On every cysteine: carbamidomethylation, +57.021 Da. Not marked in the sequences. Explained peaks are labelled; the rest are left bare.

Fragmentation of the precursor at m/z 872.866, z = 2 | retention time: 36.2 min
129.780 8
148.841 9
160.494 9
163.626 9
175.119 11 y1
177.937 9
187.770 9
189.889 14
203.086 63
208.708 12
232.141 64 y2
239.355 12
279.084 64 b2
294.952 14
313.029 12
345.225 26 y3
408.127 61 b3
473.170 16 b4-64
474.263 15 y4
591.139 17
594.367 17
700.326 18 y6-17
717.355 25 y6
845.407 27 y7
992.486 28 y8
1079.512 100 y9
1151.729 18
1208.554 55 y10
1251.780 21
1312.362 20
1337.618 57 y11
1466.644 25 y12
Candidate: M[Oxidation]MEEESFQNEEIGR
Conf.: 0.70
Also possible: MM[Oxidation]EEESFQNEEIGR (confidence 0.30)
The fragments leave the site open.
Species: Homo sapiens

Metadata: Taxon: Homo sapiens. Method used for fragmentation: HCD.